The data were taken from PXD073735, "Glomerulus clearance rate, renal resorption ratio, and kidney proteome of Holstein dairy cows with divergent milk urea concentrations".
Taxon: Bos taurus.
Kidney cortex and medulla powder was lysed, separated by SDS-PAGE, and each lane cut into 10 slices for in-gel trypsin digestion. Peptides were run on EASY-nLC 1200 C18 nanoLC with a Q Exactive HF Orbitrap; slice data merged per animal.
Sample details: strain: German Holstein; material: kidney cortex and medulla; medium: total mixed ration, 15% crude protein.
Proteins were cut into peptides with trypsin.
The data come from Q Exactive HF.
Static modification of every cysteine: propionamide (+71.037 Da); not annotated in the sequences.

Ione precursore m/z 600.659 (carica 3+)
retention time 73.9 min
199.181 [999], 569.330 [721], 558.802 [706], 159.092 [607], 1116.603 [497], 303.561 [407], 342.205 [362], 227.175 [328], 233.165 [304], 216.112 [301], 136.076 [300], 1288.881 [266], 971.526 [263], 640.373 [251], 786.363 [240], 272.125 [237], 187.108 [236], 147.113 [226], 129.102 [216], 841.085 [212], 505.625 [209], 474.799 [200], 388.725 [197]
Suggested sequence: ILDVGWPELHAPPLDK (0.90)
Mods: none; Formula: C85H130N20O23; Calculated monoisotopic mass: 1798.9618 Da; Explained intensity: 62%; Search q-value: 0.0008; Species: Bos taurus; Residues the ladder does not order: V4-W6, P7-H10, P12-D15
Matched peaks:
| m/z | ion |
|---|---|
| 147.113 | y1 |
| 569.330 | y5 |
| 640.373 | y6 |
| 1116.603 | y10 |
| 558.802 | y10^2 |
| 227.175 | b2 |
| 342.205 | b3 |
| 129.102 | y1-H2O |
| 199.181 | a2 |
| 272.125 | internal DVG |
| 159.092 | imm(W) |